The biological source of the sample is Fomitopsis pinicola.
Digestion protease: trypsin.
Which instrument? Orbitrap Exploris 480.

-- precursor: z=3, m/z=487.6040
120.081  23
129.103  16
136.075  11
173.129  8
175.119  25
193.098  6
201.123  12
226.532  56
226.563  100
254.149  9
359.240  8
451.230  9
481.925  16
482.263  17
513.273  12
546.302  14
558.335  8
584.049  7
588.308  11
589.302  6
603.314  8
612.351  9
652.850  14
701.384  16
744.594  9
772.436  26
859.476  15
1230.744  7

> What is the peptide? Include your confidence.
RVDAAVLERFER
Conf.: 99%

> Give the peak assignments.
175.119: y1; 451.230: y3; 603.314: y10^2; 652.850: y11^2; 513.273: b5; 612.351: b6; 120.081: b2-NH3^2; 481.925: parent-NH3^3; 546.302: LERF internal; 482.263: parent-NH3^3 iso1

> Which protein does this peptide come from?
Tryptophan--tRNA ligase, cytoplasmic (DAEQUDRAFT_668150, A0A165R246, Daedalea quercina), residues 72 to 83 (shared; other genes: 1).